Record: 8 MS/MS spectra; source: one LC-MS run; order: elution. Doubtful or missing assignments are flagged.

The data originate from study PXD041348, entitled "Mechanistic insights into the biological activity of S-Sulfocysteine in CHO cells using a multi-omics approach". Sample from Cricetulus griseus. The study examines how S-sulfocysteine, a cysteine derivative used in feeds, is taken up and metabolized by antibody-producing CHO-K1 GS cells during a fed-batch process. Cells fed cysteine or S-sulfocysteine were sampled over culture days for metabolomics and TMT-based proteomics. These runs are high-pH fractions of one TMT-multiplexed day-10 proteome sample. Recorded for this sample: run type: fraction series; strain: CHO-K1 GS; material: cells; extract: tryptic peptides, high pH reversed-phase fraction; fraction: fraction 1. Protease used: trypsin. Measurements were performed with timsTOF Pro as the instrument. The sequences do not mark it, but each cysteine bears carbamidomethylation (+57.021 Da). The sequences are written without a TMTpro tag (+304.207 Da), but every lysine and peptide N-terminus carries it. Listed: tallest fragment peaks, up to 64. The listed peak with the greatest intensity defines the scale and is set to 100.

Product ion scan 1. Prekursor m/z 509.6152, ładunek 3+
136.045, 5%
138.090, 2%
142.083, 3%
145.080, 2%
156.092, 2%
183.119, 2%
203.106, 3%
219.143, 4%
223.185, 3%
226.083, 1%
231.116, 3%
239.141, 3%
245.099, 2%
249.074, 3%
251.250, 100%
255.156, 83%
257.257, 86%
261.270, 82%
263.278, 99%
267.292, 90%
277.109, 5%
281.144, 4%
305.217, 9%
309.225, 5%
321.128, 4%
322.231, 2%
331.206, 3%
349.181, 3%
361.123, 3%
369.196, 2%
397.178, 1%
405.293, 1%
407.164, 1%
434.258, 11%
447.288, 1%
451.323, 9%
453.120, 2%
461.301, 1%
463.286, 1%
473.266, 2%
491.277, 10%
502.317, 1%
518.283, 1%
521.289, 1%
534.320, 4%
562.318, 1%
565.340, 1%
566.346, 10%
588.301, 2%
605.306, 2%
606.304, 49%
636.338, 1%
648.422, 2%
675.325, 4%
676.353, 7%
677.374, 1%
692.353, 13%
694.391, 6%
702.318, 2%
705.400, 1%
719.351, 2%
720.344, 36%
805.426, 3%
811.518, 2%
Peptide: EGDNIQDK
Reliability: 99%
Elemental formula: C52[13C]14H109N13[15N]4O23
Theoretical neutral mass: 1525.8233 Da
Precursor mass error: +0.3 ppm
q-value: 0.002
Labelled peaks:
136.045, 5% [?]
138.090, 2% [?]
142.083, 3% [?]
145.080, 2% [?]
156.092, 2% [?]
183.119, 2% [?]
203.106, 3% [?]
219.143, 4% [?]
223.185, 3% [?]
226.083, 1% [?]
231.116, 3% [?]
239.141, 3% [?]
245.099, 2% [?]
249.074, 3% [?]
251.250, 100% [?]
255.156, 83% [?]
257.257, 86% [?]
261.270, 82% [?]
263.278, 99% [?]
267.292, 90% [?]
277.109, 5% [?]
281.144, 4% [?]
305.217, 9% [?]
309.225, 5% [?]
321.128, 4% [?]
322.231, 2% [?]
331.206, 3% [?]
349.181, 3% [?]
361.123, 3% [?]
369.196, 2% [?]
397.178, 1% [?]
405.293, 1% [?]
407.164, 1% [?]
434.258, 11% [b1]
447.288, 1% [?]
451.323, 9% [y1]
453.120, 2% [?]
461.301, 1% [?]
463.286, 1% [a2]
473.266, 2% [b2-H2O]
491.277, 10% [b2]
502.317, 1% [?]
518.283, 1% [?]
521.289, 1% [?]
534.320, 4% [?]
562.318, 1% [?]
565.340, 1% [?]
566.346, 10% [y2]
588.301, 2% [b3-H2O]
605.306, 2% [?]
606.304, 49% [b3]
636.338, 1% [?]
648.422, 2% [?]
675.325, 4% [?]
676.353, 7% [?]
677.374, 1% [y3-NH3]
692.353, 13% [a4]
694.391, 6% [?]
702.318, 2% [?]
705.400, 1% [?]
719.351, 2% [?]
720.344, 36% [b4]
805.426, 3% [?]
811.518, 2% [?]

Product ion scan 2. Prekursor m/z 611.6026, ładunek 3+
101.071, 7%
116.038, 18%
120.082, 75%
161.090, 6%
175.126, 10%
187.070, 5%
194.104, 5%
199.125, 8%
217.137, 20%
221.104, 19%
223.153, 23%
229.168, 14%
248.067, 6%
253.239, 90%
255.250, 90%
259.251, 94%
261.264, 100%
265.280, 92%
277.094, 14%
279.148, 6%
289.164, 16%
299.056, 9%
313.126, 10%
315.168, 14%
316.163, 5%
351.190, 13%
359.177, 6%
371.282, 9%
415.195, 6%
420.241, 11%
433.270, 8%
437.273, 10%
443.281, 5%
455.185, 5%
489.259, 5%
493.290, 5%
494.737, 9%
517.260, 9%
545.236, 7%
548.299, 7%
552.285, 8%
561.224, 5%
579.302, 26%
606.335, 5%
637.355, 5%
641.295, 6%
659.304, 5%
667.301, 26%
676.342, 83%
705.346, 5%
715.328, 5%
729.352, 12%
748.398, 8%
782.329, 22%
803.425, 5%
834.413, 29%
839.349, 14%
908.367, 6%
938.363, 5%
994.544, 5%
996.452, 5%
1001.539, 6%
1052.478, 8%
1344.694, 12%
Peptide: DCSN(+0.98)GCSAPFAADR
Reliability: 45%
Alternatives: other [55%]
Labelled peaks:
101.071, 7% [?]
116.038, 18% [?]
120.082, 75% [immonium F]
161.090, 6% [?]
175.126, 10% [?]
187.070, 5% [?]
194.104, 5% [?]
199.125, 8% [?]
217.137, 20% [?]
221.104, 19% [?]
223.153, 23% [?]
229.168, 14% [?]
248.067, 6% [?]
253.239, 90% [?]
255.250, 90% [?]
259.251, 94% [?]
261.264, 100% [?]
265.280, 92% [?]
277.094, 14% [?]
279.148, 6% [?]
289.164, 16% [?]
299.056, 9% [?]
313.126, 10% [?]
315.168, 14% [?]
316.163, 5% [int(APF)]
351.190, 13% [?]
359.177, 6% [?]
371.282, 9% [?]
415.195, 6% [y4-NH3]
420.241, 11% [b1]
433.270, 8% [?]
437.273, 10% [?]
443.281, 5% [?]
455.185, 5% [?]
489.259, 5% [?]
493.290, 5% [?]
494.737, 9% [?]
517.260, 9% [?]
545.236, 7% [?]
548.299, 7% [?]
552.285, 8% [a2]
561.224, 5% [?]
579.302, 26% [?]
606.335, 5% [?]
637.355, 5% [?]
641.295, 6% [?]
659.304, 5% [y6-NH3]
667.301, 26% [b3]
676.342, 83% [y6]
705.346, 5% [?]
715.328, 5% [?]
729.352, 12% [?]
748.398, 8% [?]
782.329, 22% [b4]
803.425, 5% [?]
834.413, 29% [y8]
839.349, 14% [b5]
908.367, 6% [?]
938.363, 5% [?]
994.544, 5% [?]
996.452, 5% [?]
1001.539, 6% [?]
1052.478, 8% [?]
1344.694, 12% [?]

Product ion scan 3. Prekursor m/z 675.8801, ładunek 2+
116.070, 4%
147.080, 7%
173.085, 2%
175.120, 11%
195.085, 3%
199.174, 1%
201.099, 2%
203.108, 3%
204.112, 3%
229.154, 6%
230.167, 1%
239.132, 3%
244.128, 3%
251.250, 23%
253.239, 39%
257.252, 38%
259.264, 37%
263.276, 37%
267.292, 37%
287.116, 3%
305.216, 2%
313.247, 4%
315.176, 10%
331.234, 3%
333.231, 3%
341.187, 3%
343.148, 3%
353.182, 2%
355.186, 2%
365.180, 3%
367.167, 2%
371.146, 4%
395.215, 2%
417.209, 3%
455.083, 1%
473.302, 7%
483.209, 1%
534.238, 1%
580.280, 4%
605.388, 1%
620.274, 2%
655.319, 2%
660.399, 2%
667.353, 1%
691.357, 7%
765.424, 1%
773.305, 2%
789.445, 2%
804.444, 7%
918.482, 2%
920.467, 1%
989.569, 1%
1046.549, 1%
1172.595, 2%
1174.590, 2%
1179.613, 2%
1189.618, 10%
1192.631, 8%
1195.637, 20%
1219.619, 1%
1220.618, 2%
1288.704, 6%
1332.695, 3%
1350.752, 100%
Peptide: QEELLASTR
Reliability: 70%
Alternatives: other [30%]
Labelled peaks:
116.070, 4% [?]
147.080, 7% [?]
173.085, 2% [?]
175.120, 11% [y1]
195.085, 3% [?]
199.174, 1% [?]
201.099, 2% [?]
203.108, 3% [?]
204.112, 3% [?]
229.154, 6% [?]
230.167, 1% [?]
239.132, 3% [?]
244.128, 3% [?]
251.250, 23% [?]
253.239, 39% [?]
257.252, 38% [?]
259.264, 37% [?]
263.276, 37% [?]
267.292, 37% [?]
287.116, 3% [?]
305.216, 2% [cleaved tag]
313.247, 4% [?]
315.176, 10% [?]
331.234, 3% [?]
333.231, 3% [?]
341.187, 3% [?]
343.148, 3% [?]
353.182, 2% [?]
355.186, 2% [?]
365.180, 3% [?]
367.167, 2% [?]
371.146, 4% [?]
395.215, 2% [?]
417.209, 3% [y4-NH3]
455.083, 1% [?]
473.302, 7% [?]
483.209, 1% [?]
534.238, 1% [?]
580.280, 4% [?]
605.388, 1% [?]
620.274, 2% [?]
655.319, 2% [?]
660.399, 2% [y6]
667.353, 1% [?]
691.357, 7% [b3]
765.424, 1% [?]
773.305, 2% [?]
789.445, 2% [y7]
804.444, 7% [b4]
918.482, 2% [y8]
920.467, 1% [?]
989.569, 1% [?]
1046.549, 1% [?]
1172.595, 2% [?]
1174.590, 2% [?]
1179.613, 2% [?]
1189.618, 10% [?]
1192.631, 8% [?]
1195.637, 20% [?]
1219.619, 1% [?]
1220.618, 2% [?]
1288.704, 6% [?]
1332.695, 3% [?]
1350.752, 100% [precursor]

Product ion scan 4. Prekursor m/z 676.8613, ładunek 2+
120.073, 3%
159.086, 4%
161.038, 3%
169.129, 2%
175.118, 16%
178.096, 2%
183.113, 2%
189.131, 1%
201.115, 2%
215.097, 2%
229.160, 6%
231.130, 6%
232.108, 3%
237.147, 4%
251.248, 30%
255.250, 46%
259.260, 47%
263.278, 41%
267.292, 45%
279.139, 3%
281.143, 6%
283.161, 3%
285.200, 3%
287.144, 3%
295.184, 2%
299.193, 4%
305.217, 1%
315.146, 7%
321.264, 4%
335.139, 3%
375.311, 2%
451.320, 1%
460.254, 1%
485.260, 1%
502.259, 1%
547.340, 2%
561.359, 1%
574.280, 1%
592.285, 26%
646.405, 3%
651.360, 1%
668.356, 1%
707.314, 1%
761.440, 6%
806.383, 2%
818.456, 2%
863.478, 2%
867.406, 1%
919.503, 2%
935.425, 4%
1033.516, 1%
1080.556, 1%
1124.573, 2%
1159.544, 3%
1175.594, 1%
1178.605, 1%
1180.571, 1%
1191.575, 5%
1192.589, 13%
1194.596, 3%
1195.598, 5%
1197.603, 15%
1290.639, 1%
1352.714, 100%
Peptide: LEVDGTCVR
Reliability: 90%
Elemental formula: C50[13C]7H98N14[15N]2O19S
Theoretical neutral mass: 1351.7090 Da
Precursor mass error: -0.7 ppm
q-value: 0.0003
Labelled peaks:
120.073, 3% [?]
159.086, 4% [?]
161.038, 3% [?]
169.129, 2% [?]
175.118, 16% [y1]
178.096, 2% [?]
183.113, 2% [?]
189.131, 1% [?]
201.115, 2% [?]
215.097, 2% [?]
229.160, 6% [?]
231.130, 6% [?]
232.108, 3% [?]
237.147, 4% [?]
251.248, 30% [?]
255.250, 46% [?]
259.260, 47% [?]
263.278, 41% [?]
267.292, 45% [?]
279.139, 3% [?]
281.143, 6% [?]
283.161, 3% [?]
285.200, 3% [?]
287.144, 3% [?]
295.184, 2% [?]
299.193, 4% [?]
305.217, 1% [?]
315.146, 7% [?]
321.264, 4% [?]
335.139, 3% [?]
375.311, 2% [?]
451.320, 1% [?]
460.254, 1% [?]
485.260, 1% [?]
502.259, 1% [?]
547.340, 2% [b2]
561.359, 1% [?]
574.280, 1% [y5-H2O]
592.285, 26% [y5]
646.405, 3% [b3]
651.360, 1% [?]
668.356, 1% [precursor-NH3++]
707.314, 1% [y6]
761.440, 6% [b4]
806.383, 2% [y7]
818.456, 2% [b5]
863.478, 2% [?]
867.406, 1% [?]
919.503, 2% [b6]
935.425, 4% [y8]
1033.516, 1% [?]
1080.556, 1% [?]
1124.573, 2% [?]
1159.544, 3% [?]
1175.594, 1% [?]
1178.605, 1% [b8]
1180.571, 1% [?]
1191.575, 5% [?]
1192.589, 13% [?]
1194.596, 3% [?]
1195.598, 5% [?]
1197.603, 15% [?]
1290.639, 1% [?]
1352.714, 100% [precursor]

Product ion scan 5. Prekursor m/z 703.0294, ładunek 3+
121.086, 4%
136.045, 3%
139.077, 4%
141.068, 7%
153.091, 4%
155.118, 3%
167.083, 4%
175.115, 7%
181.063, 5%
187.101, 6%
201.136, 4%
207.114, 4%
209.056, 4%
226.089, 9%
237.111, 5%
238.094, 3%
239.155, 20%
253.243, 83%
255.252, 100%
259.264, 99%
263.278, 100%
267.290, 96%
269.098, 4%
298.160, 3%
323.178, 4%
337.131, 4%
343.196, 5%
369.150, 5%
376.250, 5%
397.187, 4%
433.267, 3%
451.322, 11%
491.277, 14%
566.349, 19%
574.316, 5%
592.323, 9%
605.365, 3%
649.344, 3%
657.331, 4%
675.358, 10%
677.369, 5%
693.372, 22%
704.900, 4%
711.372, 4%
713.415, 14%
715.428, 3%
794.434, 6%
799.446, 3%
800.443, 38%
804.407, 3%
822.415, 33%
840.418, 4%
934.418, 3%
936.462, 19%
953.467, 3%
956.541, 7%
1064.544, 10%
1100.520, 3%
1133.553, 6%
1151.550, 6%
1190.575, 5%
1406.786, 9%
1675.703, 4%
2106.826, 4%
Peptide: ADTTENQSGVSFDK
Reliability: 99%
Elemental formula: C77[13C]14H145N19[15N]4O33
Theoretical neutral mass: 2106.0726 Da
Precursor mass error: -3.0 ppm
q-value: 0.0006
Labelled peaks:
121.086, 4% [?]
136.045, 3% [?]
139.077, 4% [?]
141.068, 7% [?]
153.091, 4% [?]
155.118, 3% [?]
167.083, 4% [?]
175.115, 7% [?]
181.063, 5% [?]
187.101, 6% [?]
201.136, 4% [?]
207.114, 4% [?]
209.056, 4% [?]
226.089, 9% [?]
237.111, 5% [?]
238.094, 3% [?]
239.155, 20% [?]
253.243, 83% [?]
255.252, 100% [?]
259.264, 99% [?]
263.278, 100% [?]
267.290, 96% [?]
269.098, 4% [?]
298.160, 3% [?]
323.178, 4% [?]
337.131, 4% [?]
343.196, 5% [?]
369.150, 5% [?]
376.250, 5% [b1]
397.187, 4% [?]
433.267, 3% [?]
451.322, 11% [y1]
491.277, 14% [b2]
566.349, 19% [y2]
574.316, 5% [b3-H2O]
592.323, 9% [b3]
605.365, 3% [?]
649.344, 3% [?]
657.331, 4% [?]
675.358, 10% [b4-H2O]
677.369, 5% [?]
693.372, 22% [b4]
704.900, 4% [?]
711.372, 4% [?]
713.415, 14% [y3]
715.428, 3% [?]
794.434, 6% [?]
799.446, 3% [?]
800.443, 38% [y4]
804.407, 3% [b5-H2O]
822.415, 33% [b5]
840.418, 4% [?]
934.418, 3% [?]
936.462, 19% [b6]
953.467, 3% [?]
956.541, 7% [y6]
1064.544, 10% [?]
1100.520, 3% [?]
1133.553, 6% [b8-H2O]
1151.550, 6% [b8]
1190.575, 5% [b9-H2O]
1406.786, 9% [?]
1675.703, 4% [?]
2106.826, 4% [?]

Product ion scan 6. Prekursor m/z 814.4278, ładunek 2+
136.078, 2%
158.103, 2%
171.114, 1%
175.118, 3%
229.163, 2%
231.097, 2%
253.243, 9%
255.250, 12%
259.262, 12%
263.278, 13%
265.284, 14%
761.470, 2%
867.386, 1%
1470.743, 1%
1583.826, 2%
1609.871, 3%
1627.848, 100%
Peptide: LETLPTEYDSR
Reliability: 60%
Alternatives: other [40%]
Labelled peaks:
136.078, 2% [immonium Y]
158.103, 2% [?]
171.114, 1% [?]
175.118, 3% [y1]
229.163, 2% [?]
231.097, 2% [?]
253.243, 9% [?]
255.250, 12% [?]
259.262, 12% [?]
263.278, 13% [?]
265.284, 14% [?]
761.470, 2% [b4]
867.386, 1% [y7]
1470.743, 1% [?]
1583.826, 2% [?]
1609.871, 3% [?]
1627.848, 100% [precursor]

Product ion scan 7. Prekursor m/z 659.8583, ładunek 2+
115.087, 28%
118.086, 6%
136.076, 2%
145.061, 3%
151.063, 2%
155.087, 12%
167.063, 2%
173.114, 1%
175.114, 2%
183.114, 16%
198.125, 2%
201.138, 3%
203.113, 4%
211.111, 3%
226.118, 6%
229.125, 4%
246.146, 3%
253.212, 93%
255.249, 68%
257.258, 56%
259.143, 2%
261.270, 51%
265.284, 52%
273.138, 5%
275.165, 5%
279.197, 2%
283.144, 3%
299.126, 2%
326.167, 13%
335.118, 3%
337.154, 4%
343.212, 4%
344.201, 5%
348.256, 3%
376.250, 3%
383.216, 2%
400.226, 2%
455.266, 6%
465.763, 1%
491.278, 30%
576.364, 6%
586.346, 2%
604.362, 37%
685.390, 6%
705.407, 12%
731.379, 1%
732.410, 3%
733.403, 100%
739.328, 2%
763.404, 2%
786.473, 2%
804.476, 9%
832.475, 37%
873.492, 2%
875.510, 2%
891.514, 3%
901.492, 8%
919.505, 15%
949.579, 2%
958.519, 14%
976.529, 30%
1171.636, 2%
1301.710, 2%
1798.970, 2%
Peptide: ADIEVSGPQV
Reliability: 99%
Elemental formula: C51[13C]7H96N12[15N]2O20
Theoretical neutral mass: 1317.7101 Da
Precursor mass error: -6.1 ppm
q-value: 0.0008
Protein match: Neuroblast differentiation-associated protein AHNAK isoform X20 (Ahnak, A0A9J7GVT0)
Labelled peaks:
115.087, 28% [?]
118.086, 6% [y1]
136.076, 2% [?]
145.061, 3% [?]
151.063, 2% [?]
155.087, 12% [?]
167.063, 2% [?]
173.114, 1% [?]
175.114, 2% [?]
183.114, 16% [?]
198.125, 2% [?]
201.138, 3% [?]
203.113, 4% [?]
211.111, 3% [?]
226.118, 6% [?]
229.125, 4% [?]
246.146, 3% [y2]
253.212, 93% [?]
255.249, 68% [?]
257.258, 56% [?]
259.143, 2% [?]
261.270, 51% [?]
265.284, 52% [?]
273.138, 5% [?]
275.165, 5% [?]
279.197, 2% [?]
283.144, 3% [?]
299.126, 2% [?]
326.167, 13% [y3-NH3]
335.118, 3% [?]
337.154, 4% [?]
343.212, 4% [?]
344.201, 5% [?]
348.256, 3% [a1]
376.250, 3% [b1]
383.216, 2% [?]
400.226, 2% [?]
455.266, 6% [?]
465.763, 1% [?]
491.278, 30% [b2]
576.364, 6% [a3]
586.346, 2% [b3-H2O]
604.362, 37% [b3]
685.390, 6% [?]
705.407, 12% [a4]
731.379, 1% [?]
732.410, 3% [?]
733.403, 100% [b4]
739.328, 2% [?]
763.404, 2% [?]
786.473, 2% [?]
804.476, 9% [a5]
832.475, 37% [b5]
873.492, 2% [?]
875.510, 2% [?]
891.514, 3% [a6]
901.492, 8% [b6-H2O]
919.505, 15% [b6]
949.579, 2% [?]
958.519, 14% [b7-H2O]
976.529, 30% [b7]
1171.636, 2% [?]
1301.710, 2% [?]
1798.970, 2% [?]

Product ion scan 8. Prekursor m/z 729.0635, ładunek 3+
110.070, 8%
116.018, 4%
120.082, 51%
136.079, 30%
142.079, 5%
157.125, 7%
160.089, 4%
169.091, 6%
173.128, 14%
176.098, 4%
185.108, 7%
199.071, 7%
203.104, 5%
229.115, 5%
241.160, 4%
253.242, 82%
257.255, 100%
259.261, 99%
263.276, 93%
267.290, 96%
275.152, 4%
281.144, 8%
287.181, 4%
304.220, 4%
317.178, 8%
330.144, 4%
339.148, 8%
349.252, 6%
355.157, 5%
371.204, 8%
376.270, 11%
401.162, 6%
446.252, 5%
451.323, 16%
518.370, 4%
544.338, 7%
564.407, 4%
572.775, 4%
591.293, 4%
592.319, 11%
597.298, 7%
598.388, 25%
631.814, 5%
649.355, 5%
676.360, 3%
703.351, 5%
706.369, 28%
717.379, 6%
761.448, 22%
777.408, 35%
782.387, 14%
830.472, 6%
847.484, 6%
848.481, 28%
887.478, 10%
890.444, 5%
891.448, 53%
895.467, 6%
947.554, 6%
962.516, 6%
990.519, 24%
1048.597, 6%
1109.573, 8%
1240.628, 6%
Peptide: ASEGGANVFTVSYFK
Reliability: 99%
Elemental formula: C88[13C]14H155N19[15N]4O29
Theoretical neutral mass: 2184.1712 Da
Precursor mass error: -1.2 ppm
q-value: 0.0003
Labelled peaks:
110.070, 8% [?]
116.018, 4% [?]
120.082, 51% [immonium F]
136.079, 30% [?]
142.079, 5% [?]
157.125, 7% [?]
160.089, 4% [?]
169.091, 6% [?]
173.128, 14% [?]
176.098, 4% [?]
185.108, 7% [?]
199.071, 7% [?]
203.104, 5% [?]
229.115, 5% [?]
241.160, 4% [?]
253.242, 82% [?]
257.255, 100% [?]
259.261, 99% [?]
263.276, 93% [?]
267.290, 96% [?]
275.152, 4% [?]
281.144, 8% [?]
287.181, 4% [?]
304.220, 4% [?]
317.178, 8% [?]
330.144, 4% [?]
339.148, 8% [?]
349.252, 6% [?]
355.157, 5% [?]
371.204, 8% [?]
376.270, 11% [?]
401.162, 6% [?]
446.252, 5% [?]
451.323, 16% [y1]
518.370, 4% [?]
544.338, 7% [?]
564.407, 4% [?]
572.775, 4% [?]
591.293, 4% [?]
592.319, 11% [b3]
597.298, 7% [?]
598.388, 25% [y2]
631.814, 5% [?]
649.355, 5% [b4]
676.360, 3% [?]
703.351, 5% [?]
706.369, 28% [b5]
717.379, 6% [?]
761.448, 22% [y3]
777.408, 35% [b6]
782.387, 14% [?]
830.472, 6% [y4-H2O]
847.484, 6% [?]
848.481, 28% [y4]
887.478, 10% [?]
890.444, 5% [?]
891.448, 53% [b7]
895.467, 6% [?]
947.554, 6% [y5]
962.516, 6% [a8]
990.519, 24% [b8]
1048.597, 6% [y6]
1109.573, 8% [?]
1240.628, 6% [?]